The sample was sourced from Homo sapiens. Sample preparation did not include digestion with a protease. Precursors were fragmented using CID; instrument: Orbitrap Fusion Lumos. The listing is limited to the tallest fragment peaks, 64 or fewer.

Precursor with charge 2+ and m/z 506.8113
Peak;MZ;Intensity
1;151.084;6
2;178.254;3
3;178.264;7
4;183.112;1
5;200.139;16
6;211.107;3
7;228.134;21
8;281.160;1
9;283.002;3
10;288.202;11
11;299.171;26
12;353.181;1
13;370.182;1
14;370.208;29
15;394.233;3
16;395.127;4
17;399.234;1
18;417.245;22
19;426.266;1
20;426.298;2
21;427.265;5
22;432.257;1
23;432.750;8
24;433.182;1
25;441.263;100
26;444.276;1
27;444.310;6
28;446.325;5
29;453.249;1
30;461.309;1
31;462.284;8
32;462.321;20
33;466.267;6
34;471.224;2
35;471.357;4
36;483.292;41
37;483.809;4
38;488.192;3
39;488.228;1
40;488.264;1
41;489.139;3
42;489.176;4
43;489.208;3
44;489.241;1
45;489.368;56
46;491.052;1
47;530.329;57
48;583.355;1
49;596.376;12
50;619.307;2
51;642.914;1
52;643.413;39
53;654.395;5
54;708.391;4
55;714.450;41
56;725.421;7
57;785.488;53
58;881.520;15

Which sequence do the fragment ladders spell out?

The 2+ precursor at m/z 506.8113 corresponds to a neutral mass of 1011.608 Da.

y-ion ladder, read starting at the C-terminus, from H2O plus a proton (19.018):
y2 288.202: +269.184 = a gap that may be L/I + R (this step gives no order)
y3 417.245: +129.043 = E
y4 530.329: +113.084 = L/I
y5 643.413: +113.084 = L/I
y6 714.450: +71.037 = A
y7 785.488: +71.038 = A
From the last y ion to the whole peptide (MH+): 227.13 = a gap that may be A + R, or L/I + N, or Q + V (this step gives no order)

b ions in order from the N-terminus, measured from a proton (1.007):
b2 228.134: +227.127 = a gap that may be A + R, or L/I + N, or Q + V (this step gives no order)
b3 299.171: +71.037 = A
b4 370.208: +71.037 = A
b5 483.292: +113.084 = L/I
b6 596.376: +113.084 = L/I
b7 725.421: +129.045 = E
b8 881.520: +156.099 = R
The gap from the last b ion to the whole peptide (MH+, less water) is 113.08, which corresponds to L/I

From these steps alone: [gap 227.127]AALLERL. L = Leu or Ile.

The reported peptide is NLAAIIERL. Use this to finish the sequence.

227.127 Da is NL, whose residues add up to 227.127.
The whole peptide comes to 1011.608 Da, against 1011.608 measured.

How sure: secure, 99%
Marked peaks: 288.202 y2, 417.245 y3, 530.329 y4, 643.413 y5, 714.450 y6, 785.488 y7, 228.134 b2, 299.171 b3, 370.208 b4, 483.292 b5, 596.376 b6, 725.421 b7, 881.520 b8, 441.263 b8 2+, 399.234 y3-H2O, 211.107 b2-NH3, 281.160 b3-H2O, 353.181 b4-NH3, 466.267 b5-NH3, 708.391 b7-NH3, 432.257 b8-H2O 2+, 432.750 b8-NH3 2+, 200.139 a2